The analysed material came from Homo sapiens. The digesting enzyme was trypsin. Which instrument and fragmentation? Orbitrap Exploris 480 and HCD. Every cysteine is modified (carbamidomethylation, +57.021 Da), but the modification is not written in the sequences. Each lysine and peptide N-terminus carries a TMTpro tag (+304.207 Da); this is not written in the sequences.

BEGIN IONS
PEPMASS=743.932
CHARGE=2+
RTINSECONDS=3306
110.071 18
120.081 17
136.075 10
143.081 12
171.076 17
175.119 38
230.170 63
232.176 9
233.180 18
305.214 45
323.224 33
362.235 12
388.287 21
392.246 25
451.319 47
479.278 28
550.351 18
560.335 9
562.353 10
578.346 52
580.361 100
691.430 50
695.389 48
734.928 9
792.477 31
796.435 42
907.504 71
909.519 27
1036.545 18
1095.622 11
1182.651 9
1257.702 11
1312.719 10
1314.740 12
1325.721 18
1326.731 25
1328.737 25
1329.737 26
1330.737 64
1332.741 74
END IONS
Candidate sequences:
1) SSVLTN(+0.98)EK (0.99)
Mods: deamidation on N6 | Formula: C52[13C]14H113N11[15N]4O22 | Calculated monoisotopic mass: 1485.8536 Da | Share of listed intensity explained: 54% | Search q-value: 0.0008 | Source protein: Sorbin and SH3 domain-containing protein 1 (SORBS1, Q9BX66) | Residues: 543-550 | Neutral mass: 1485.849 Da
Marked peaks:
* 305.214 = intact tag
* 392.246 = b1
* 451.319 = y1
* 479.278 = b2
* 550.351 = a3
* 560.335 = b3-H2O
* 562.353 = y2-H2O
* 578.346 = b3
* 580.361 = y2
* 691.430 = b4
* 695.389 = y3
* 734.928 = p-H2O++
* 792.477 = b5
* 796.435 = y4
* 907.504 = b6
* 909.519 = y5
* 1036.545 = b7
* 1095.622 = y7